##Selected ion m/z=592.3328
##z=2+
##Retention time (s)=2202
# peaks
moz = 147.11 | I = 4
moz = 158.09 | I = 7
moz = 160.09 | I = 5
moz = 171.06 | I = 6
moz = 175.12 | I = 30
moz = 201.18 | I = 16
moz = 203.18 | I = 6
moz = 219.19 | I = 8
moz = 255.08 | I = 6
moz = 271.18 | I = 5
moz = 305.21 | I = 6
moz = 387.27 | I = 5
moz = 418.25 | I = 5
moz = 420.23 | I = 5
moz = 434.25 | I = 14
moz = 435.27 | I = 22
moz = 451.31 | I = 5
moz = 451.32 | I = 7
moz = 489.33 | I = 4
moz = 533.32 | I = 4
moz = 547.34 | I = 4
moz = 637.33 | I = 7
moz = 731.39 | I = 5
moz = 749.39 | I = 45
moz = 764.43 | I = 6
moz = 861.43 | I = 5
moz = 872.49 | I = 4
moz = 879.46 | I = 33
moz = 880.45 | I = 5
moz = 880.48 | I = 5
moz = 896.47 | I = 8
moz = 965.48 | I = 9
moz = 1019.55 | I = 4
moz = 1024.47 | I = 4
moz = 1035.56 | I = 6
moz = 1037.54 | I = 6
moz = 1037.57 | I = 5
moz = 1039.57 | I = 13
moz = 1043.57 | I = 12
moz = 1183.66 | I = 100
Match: (+304.21)-ELSDFLR
Assignment confidence: 90%
Other candidates: (+304.21)-EISDFLR [5%]
Leucine and isoleucine cannot be told apart here.
Mods: an iTRAQ 8-plex tag on the N-terminus
Chemical formula: C46[13C]7H86N13[15N]O16
Calculated monoisotopic mass: 1182.6551 Da
Intensity explained: 56%
Cleavages seen: 5 of 6
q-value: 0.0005
Order taken from the database: S3-D4
Fragment annotation, assuming the first: precursor 1183.66, b4 749.39, y1 175.12, y3 435.27, b1 434.25, b5 896.47, y5 637.33, y1-NH3 158.09, whole tag 305.21, y2-NH3 271.18, b4-H2O 731.39, y3-NH3 418.25, b2 547.34

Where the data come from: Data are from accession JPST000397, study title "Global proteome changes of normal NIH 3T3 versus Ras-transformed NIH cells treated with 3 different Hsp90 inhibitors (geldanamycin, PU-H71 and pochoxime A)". Species sampled: Mus musculus. Conditions of this sample: material: cultured fibroblast cells; time: 24 h treatment; medium: DMEM with 10% fetal bovine serum; mixed in run: normal NIH-3T3 and Ras-transformed NIH-3T3 cells treated with vehicle (DMSO), geldanamycin, PU-H71 or pochoxime A. Enzyme: trypsin. MS used: TripleTOF 5600.